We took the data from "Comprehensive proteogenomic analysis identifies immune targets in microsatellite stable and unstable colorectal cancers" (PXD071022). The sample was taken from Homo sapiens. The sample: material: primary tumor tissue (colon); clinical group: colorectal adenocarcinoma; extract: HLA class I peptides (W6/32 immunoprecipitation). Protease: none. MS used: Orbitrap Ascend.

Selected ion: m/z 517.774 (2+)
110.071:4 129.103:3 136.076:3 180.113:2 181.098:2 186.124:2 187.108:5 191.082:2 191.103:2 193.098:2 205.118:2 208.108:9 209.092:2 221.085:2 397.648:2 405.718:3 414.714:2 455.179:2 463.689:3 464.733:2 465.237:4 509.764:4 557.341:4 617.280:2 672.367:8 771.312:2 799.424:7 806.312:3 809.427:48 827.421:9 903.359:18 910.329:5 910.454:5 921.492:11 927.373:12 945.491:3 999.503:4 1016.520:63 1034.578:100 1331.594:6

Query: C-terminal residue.
Alanine [A].

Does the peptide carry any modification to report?
No.

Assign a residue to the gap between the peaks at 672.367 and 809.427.
Observed difference: 137.060. Matching residue: histidine (H). Residue mass: 137.059.

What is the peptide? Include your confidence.
QPHDRPLTA (99%)

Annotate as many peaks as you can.
y2 at 191.103 | y5 at 557.341 | y6 at 672.367 | y7 at 809.427 | b8 at 945.491 | b2-H2O at 208.108 | b2-NH3 at 209.092 | b5-NH3 at 617.280 | b7-NH3 at 827.421 | b8-NH3^2 at 464.733 | Imm-H at 110.071

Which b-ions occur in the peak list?
b8.